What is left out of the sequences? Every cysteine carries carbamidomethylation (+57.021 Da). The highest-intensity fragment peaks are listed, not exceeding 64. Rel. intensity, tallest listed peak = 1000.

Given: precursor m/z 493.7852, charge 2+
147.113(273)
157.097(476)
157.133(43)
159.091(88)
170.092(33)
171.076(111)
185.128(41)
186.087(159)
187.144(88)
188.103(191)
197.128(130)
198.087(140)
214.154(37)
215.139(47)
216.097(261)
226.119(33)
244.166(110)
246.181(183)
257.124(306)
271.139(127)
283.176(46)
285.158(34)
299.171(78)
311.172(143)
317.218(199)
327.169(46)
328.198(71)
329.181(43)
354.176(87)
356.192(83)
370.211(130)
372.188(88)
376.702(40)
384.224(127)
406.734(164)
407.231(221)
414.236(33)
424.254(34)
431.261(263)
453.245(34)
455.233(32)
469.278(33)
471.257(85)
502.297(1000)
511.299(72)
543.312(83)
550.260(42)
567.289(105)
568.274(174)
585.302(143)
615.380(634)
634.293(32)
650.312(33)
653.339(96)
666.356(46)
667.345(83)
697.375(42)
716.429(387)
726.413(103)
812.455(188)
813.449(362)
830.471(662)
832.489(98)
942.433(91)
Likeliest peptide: GVNTLANAVK (0.99)
Modifications: none
Elemental formula: C42H75N13O14
Calculated mass: 985.5556 Da
Precursor error: +0.2 ppm
Intensity explained: 74%
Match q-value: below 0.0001
Taxon: Bdellovibrio bacteriovorus
Precursor neutral mass: 985.556 Da
Residues the ladder does not order: G1-V2
Matched peaks:
147.113 → y1
157.097 → b2
157.133 → internal LA-CO
185.128 → internal LA
186.087 → internal AN
187.144 → internal TL-CO
188.103 → internal NT-CO
197.128 → internal TL-H2O
198.087 → internal NT-H2O
215.139 → internal TL
216.097 → internal NT
246.181 → y2
257.124 → internal ANA
271.139 → b3
299.171 → internal LAN
311.172 → internal NTL-H2O
317.218 → y3
329.181 → internal NTL
354.176 → b4-H2O
356.192 → internal ANAV
370.211 → internal LANA
372.188 → b4
406.734 → y8-H2O++
414.236 → y4-NH3
431.261 → y4
502.297 → y5
615.380 → y6
716.429 → y7
812.455 → y8-H2O
813.449 → y8-NH3
830.471 → y8

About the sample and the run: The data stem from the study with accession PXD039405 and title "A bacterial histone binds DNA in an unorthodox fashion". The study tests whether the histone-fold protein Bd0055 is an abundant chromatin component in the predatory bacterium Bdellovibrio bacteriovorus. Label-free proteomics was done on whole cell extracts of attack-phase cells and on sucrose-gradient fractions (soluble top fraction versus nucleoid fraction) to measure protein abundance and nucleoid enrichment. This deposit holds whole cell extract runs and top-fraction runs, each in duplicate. Conditions of this sample: organism: Bdellovibrio bacteriovorus; material: cells; extract: whole cell extract; method: Q Exactive, HCD, 120 min gradient. The protease here was trypsin. The peptide ions were fragmented by HCD.